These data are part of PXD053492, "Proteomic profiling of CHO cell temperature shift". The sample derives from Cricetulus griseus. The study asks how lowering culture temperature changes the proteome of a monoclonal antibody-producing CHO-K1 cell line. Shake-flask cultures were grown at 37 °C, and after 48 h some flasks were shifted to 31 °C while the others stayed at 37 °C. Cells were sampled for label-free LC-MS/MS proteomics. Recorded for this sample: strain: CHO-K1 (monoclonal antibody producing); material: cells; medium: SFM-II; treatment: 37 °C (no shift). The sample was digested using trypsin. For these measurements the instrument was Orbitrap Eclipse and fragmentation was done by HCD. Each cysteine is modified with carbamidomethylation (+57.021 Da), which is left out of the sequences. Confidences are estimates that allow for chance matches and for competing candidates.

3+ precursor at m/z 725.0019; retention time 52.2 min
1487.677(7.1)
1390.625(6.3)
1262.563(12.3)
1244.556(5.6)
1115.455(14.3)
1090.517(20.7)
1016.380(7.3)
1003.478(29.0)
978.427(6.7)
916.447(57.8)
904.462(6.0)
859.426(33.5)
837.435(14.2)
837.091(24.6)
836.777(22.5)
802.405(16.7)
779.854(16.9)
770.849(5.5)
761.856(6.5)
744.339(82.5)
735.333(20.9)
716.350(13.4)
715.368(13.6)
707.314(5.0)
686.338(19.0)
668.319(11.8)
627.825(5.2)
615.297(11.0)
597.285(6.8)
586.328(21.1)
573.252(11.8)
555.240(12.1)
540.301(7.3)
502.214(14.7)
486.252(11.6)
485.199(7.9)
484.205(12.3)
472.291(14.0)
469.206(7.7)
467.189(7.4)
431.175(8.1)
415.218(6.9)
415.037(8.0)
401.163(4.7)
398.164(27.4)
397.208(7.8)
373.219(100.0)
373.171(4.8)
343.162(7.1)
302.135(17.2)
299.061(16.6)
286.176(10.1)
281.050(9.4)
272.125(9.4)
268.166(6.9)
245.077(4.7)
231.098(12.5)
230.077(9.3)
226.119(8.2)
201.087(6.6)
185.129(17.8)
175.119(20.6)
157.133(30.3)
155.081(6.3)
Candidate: AITEAEAPGAGDSSGGSENVPTR, 99%
Calculated mass: 2171.9931 Da
Intensity explained: 75%
Backbone bonds with an ion: 18 of 22
Precursor neutral mass: 2171.984 Da
What each peak is:
1487.677(7.1) y16
1390.625(6.3) y15
1262.563(12.3) y13
1244.556(5.6) y13-H2O
1115.455(14.3) ?
1090.517(20.7) y11
1016.380(7.3) ?
1003.478(29.0) y10
978.427(6.7) ?
916.447(57.8) y9
904.462(6.0) ?
859.426(33.5) y8
837.435(14.2) ?
837.091(24.6) ?
836.777(22.5) ?
802.405(16.7) y7
779.854(16.9) y17++
770.849(5.5) y17-H2O++
761.856(6.5) ?
744.339(82.5) y16++
735.333(20.9) y16-H2O++
716.350(13.4) ?
715.368(13.6) y6
707.314(5.0) ?
686.338(19.0) b7
668.319(11.8) b7-H2O
627.825(5.2) ?
615.297(11.0) b6
597.285(6.8) b6-H2O
586.328(21.1) y5
573.252(11.8) ?
555.240(12.1) ?
540.301(7.3) ?
502.214(14.7) ?
486.252(11.6) b5
485.199(7.9) internal PGAGDS
484.205(12.3) ?
472.291(14.0) y4
469.206(7.7) ?
467.189(7.4) ?
431.175(8.1) internal TEAE
415.218(6.9) b4
415.037(8.0) ?
401.163(4.7) internal EAEA
398.164(27.4) internal PGAGD
397.208(7.8) b4-H2O
373.219(100.0) y3
373.171(4.8) ?
343.162(7.1) internal ENV
302.135(17.2) internal TEA
299.061(16.6) ?
286.176(10.1) b3
281.050(9.4) ?
272.125(9.4) internal AEA
268.166(6.9) b3-H2O
245.077(4.7) ?
231.098(12.5) internal TE
230.077(9.3) ?
226.119(8.2) internal APG
201.087(6.6) internal EA
185.129(17.8) b2
175.119(20.6) y1
157.133(30.3) a2
155.081(6.3) internal PG